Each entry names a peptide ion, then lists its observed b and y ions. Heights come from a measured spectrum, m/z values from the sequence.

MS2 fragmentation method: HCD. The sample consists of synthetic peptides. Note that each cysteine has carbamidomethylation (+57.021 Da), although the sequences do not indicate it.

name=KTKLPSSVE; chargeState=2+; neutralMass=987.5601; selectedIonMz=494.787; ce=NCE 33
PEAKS
m/z: 148.0604 | I: 100 y1
m/z: 518.2457 | I: 73 y5
m/z: 742.4457 | I: 60 b7
m/z: 247.1288 | I: 44 y2
m/z: 471.3289 | I: 35 b4
m/z: 860.4724 | I: 33 y8
m/z: 841.5142 | I: 25 b8
m/z: 421.2607 | I: 23 b8 2+
m/z: 371.7265 | I: 19 b7 2+
m/z: 230.1499 | I: 15 b2
m/z: 759.4247 | I: 15 y7
m/z: 631.3297 | I: 13 y6
m/z: 358.2449 | I: 12 b3
m/z: 655.4138 | I: 12 b6
m/z: 328.2105 | I: 6 b6 2+
m/z: 334.1609 | I: 4 y3
m/z: 421.1929 | I: 4 y4
m/z: 568.3817 | I: 4 b5
$$$$

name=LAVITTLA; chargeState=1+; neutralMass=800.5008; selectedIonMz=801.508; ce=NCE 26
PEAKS
m/z: 599.3763 | I: 100 b6
m/z: 712.4603 | I: 100 b7
m/z: 498.3286 | I: 42 b5
m/z: 284.1969 | I: 39 b3
m/z: 397.2809 | I: 39 b4
m/z: 405.2344 | I: 24 y4
m/z: 518.3184 | I: 22 y5
m/z: 203.1390 | I: 5 y2
m/z: 617.3868 | I: 5 y6
m/z: 185.1284 | I: 3 b2
m/z: 304.1867 | I: 3 y3
$$$$

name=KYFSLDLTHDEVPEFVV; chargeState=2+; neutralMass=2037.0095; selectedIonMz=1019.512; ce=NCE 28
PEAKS
m/z: 911.4384 | I: 100 b15 2+
m/z: 960.9725 | I: 81 b16 2+
m/z: 590.3184 | I: 67 y5
m/z: 837.9041 | I: 47 b14 2+
m/z: 1448.7056 | I: 38 b12
m/z: 724.8564 | I: 33 b12 2+
m/z: 675.3223 | I: 14 b11 2+
m/z: 773.3828 | I: 9 b13 2+
m/z: 1349.6372 | I: 9 b11
m/z: 217.1547 | I: 5 y2
m/z: 364.2231 | I: 5 y3
m/z: 754.3770 | I: 5 b6
m/z: 1220.5946 | I: 5 b10
m/z: 292.1656 | I: 3 b2
m/z: 639.3501 | I: 3 b5
m/z: 689.3868 | I: 3 y6
m/z: 867.4611 | I: 3 b7
m/z: 968.5088 | I: 3 b8
m/z: 1070.5153 | I: 3 y9
m/z: 1105.5676 | I: 3 b9
m/z: 439.2340 | I: 2 b3
m/z: 1171.5630 | I: 2 y10
$$$$

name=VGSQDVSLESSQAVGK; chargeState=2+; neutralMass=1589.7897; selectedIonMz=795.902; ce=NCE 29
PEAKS
m/z: 1005.5211 | I: 100 y10
m/z: 204.1343 | I: 50 y2
m/z: 805.4050 | I: 41 y8
m/z: 487.2147 | I: 37 b5
m/z: 676.3624 | I: 36 y7
m/z: 918.4891 | I: 31 y9
m/z: 1219.6165 | I: 28 y12
m/z: 1104.5895 | I: 25 y11
m/z: 374.2398 | I: 23 y4
m/z: 303.2027 | I: 21 y3
m/z: 589.3304 | I: 14 y6
m/z: 157.0972 | I: 13 b2
m/z: 586.2831 | I: 9 b6
m/z: 372.1878 | I: 8 b4
m/z: 502.2984 | I: 7 y5
m/z: 147.1128 | I: 6 y1
m/z: 244.1292 | I: 6 b3
m/z: 673.3151 | I: 3 b7
m/z: 786.3992 | I: 3 b8
m/z: 1491.7285 | I: 3 y15
m/z: 674.3412 | I: 2 y13 2+
m/z: 915.4418 | I: 2 b9
m/z: 1288.6016 | I: 2 b13
m/z: 1347.6750 | I: 2 y13
m/z: 1387.6699 | I: 1 b14
m/z: 1434.7070 | I: 1 y14
$$$$

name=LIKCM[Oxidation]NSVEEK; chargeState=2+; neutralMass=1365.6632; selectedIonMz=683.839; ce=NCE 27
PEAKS
m/z: 570.7548 | I: 100 y9 2+
m/z: 1012.4074 | I: 37 y8
m/z: 1140.5023 | I: 27 y9
m/z: 276.1554 | I: 17 y2
m/z: 627.2969 | I: 17 y10 2+
m/z: 147.1128 | I: 10 y1
m/z: 227.1754 | I: 10 b2
m/z: 405.1980 | I: 7 y3
m/z: 515.3010 | I: 7 b4
m/z: 852.3768 | I: 7 y7
m/z: 1091.5223 | I: 7 b9
m/z: 1220.5649 | I: 7 b10
$$$$

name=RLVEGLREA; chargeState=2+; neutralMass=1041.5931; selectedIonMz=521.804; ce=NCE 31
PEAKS
m/z: 412.7587 | I: 100 b7 2+
m/z: 545.3042 | I: 87 y5
m/z: 886.4993 | I: 82 y8
m/z: 498.3035 | I: 70 b4
m/z: 773.4152 | I: 67 y7
m/z: 668.4090 | I: 64 b6
m/z: 555.3250 | I: 54 b5
m/z: 477.2800 | I: 53 b8 2+
m/z: 674.3468 | I: 29 y6
m/z: 369.2609 | I: 19 b3
m/z: 270.1924 | I: 12 b2
m/z: 219.0975 | I: 7 y2
m/z: 488.2827 | I: 6 y4
m/z: 375.1987 | I: 5 y3
m/z: 278.1661 | I: 4 b5 2+
$$$$

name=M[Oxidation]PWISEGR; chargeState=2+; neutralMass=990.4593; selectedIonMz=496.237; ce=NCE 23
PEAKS
m/z: 448.2150 | I: 100 y4
m/z: 561.2991 | I: 81 y5
m/z: 747.3784 | I: 70 y6
m/z: 422.7192 | I: 36 y7 2+
m/z: 245.0954 | I: 35 b2
m/z: 232.1404 | I: 30 y2
m/z: 431.1747 | I: 30 b3
m/z: 844.4312 | I: 25 y7
m/z: 544.2588 | I: 23 b4
m/z: 374.1928 | I: 22 y6 2+
m/z: 760.3334 | I: 9 b6
m/z: 361.1830 | I: 8 y3
$$$$

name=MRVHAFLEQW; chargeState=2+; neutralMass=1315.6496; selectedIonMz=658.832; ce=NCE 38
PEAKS
m/z: 742.3817 | I: 100 b6
m/z: 595.3133 | I: 88 b5
m/z: 984.5084 | I: 78 b8
m/z: 298.1603 | I: 76 b5 2+
m/z: 205.0972 | I: 70 y1
m/z: 371.6945 | I: 62 b6 2+
m/z: 524.2762 | I: 55 b4
m/z: 855.4658 | I: 30 b7
m/z: 288.1489 | I: 18 b2
m/z: 428.2365 | I: 18 b7 2+
m/z: 492.7578 | I: 13 b8 2+
m/z: 1112.5670 | I: 11 b9
m/z: 333.1557 | I: 9 y2
m/z: 387.2173 | I: 9 b3
$$$$

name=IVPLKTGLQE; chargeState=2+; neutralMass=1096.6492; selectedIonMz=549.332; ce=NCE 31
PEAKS
m/z: 443.2556 | I: 100 y8 2+
m/z: 885.5040 | I: 42 y8
m/z: 213.1598 | I: 14 b2
m/z: 675.3672 | I: 10 y6
m/z: 788.4512 | I: 6 y7
m/z: 148.0604 | I: 5 y1
m/z: 276.1190 | I: 2 y2
m/z: 547.2722 | I: 2 y5
$$$$

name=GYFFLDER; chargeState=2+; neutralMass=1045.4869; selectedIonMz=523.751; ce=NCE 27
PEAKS
m/z: 679.3409 | I: 100 y5
m/z: 826.4094 | I: 86 y6
m/z: 532.2725 | I: 66 y4
m/z: 304.1616 | I: 37 y2
m/z: 221.0921 | I: 34 b2
m/z: 368.1605 | I: 24 b3
m/z: 419.1885 | I: 22 y3
m/z: 413.7083 | I: 18 y6 2+
m/z: 175.1190 | I: 5 y1
m/z: 340.1741 | I: 2 y5 2+
$$$$

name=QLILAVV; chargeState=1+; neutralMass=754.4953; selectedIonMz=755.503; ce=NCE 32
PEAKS
m/z: 355.2340 | I: 100 b3
m/z: 242.1499 | I: 75 b2
m/z: 539.3552 | I: 26 b5
m/z: 468.3181 | I: 21 b4
m/z: 217.1547 | I: 13 y2
m/z: 638.4236 | I: 7 b6
$$$$

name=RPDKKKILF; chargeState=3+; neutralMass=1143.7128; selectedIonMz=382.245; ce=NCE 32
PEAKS
m/z: 369.1881 | I: 100 b3
m/z: 166.0863 | I: 81 y1
m/z: 433.7822 | I: 37 b7 2+
m/z: 490.3242 | I: 32 b8 2+
m/z: 388.7733 | I: 20 y6 2+
m/z: 377.2401 | I: 19 b6 2+
m/z: 254.1611 | I: 13 b2
m/z: 625.3780 | I: 12 b5
m/z: 648.4443 | I: 12 y5
m/z: 279.1703 | I: 9 y2
m/z: 497.2831 | I: 9 b4
m/z: 520.3494 | I: 8 y4
m/z: 753.4730 | I: 7 b6
m/z: 313.1927 | I: 6 b5 2+
m/z: 866.5571 | I: 4 b7
m/z: 324.7258 | I: 1 y5 2+
m/z: 494.8131 | I: 1 y8 2+
$$$$

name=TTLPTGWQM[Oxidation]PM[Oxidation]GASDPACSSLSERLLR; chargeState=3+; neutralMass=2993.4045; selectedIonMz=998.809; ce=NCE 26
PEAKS
m/z: 694.8694 | I: 100 y12 2+
m/z: 981.9722 | I: 69 y18 2+
m/z: 1340.1199 | I: 37 y24 2+
m/z: 203.1026 | I: 29 b2
m/z: 1388.7314 | I: 26 y12
m/z: 1055.4899 | I: 20 y19 2+
m/z: 1119.5192 | I: 11 y20 2+
m/z: 175.1190 | I: 9 y1
m/z: 795.8989 | I: 9 y14 2+
m/z: 859.9282 | I: 9 y16 2+
m/z: 1032.4819 | I: 9 b9
m/z: 571.3086 | I: 6 b6
m/z: 885.4465 | I: 6 b8
m/z: 933.4459 | I: 6 y17 2+
m/z: 1212.5588 | I: 6 y21 2+
m/z: 1241.0696 | I: 6 y22 2+
m/z: 316.1867 | I: 3 b3
m/z: 530.8091 | I: 3 y9 2+
m/z: 752.3828 | I: 3 y13 2+
m/z: 757.3879 | I: 3 b7
$$$$

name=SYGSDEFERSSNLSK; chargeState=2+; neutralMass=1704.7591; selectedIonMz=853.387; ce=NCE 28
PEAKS
m/z: 728.3392 | I: 100 y13 2+
m/z: 234.1448 | I: 80 y2
m/z: 1472.6288 | I: 49 b13
m/z: 598.7990 | I: 36 y10 2+
m/z: 1455.6710 | I: 34 y13
m/z: 147.1128 | I: 32 y1
m/z: 251.1026 | I: 32 b2
m/z: 1559.6609 | I: 32 b14
m/z: 1359.5448 | I: 29 b12
m/z: 809.8708 | I: 28 y14 2+
m/z: 699.8284 | I: 22 y12 2+
m/z: 680.2760 | I: 21 b12 2+
m/z: 1196.5906 | I: 21 y10
m/z: 347.2289 | I: 20 y3
m/z: 791.4370 | I: 20 y7
m/z: 1067.5480 | I: 17 y9
m/z: 780.3340 | I: 14 b14 2+
m/z: 920.4796 | I: 14 y8
m/z: 308.1241 | I: 13 b3
m/z: 510.1831 | I: 13 b5
m/z: 736.8181 | I: 13 b13 2+
m/z: 1071.4377 | I: 11 b9
m/z: 1245.5018 | I: 11 b11
m/z: 1311.6176 | I: 11 y11
m/z: 635.3359 | I: 8 y6
m/z: 656.3124 | I: 8 y11 2+
m/z: 1398.6495 | I: 8 y12
m/z: 461.2718 | I: 7 y4
m/z: 548.3038 | I: 7 y5
m/z: 534.2776 | I: 5 y9 2+
m/z: 915.3367 | I: 5 b8
m/z: 395.1561 | I: 4 b4
m/z: 639.2256 | I: 4 b6
m/z: 1158.4698 | I: 4 b10
$$$$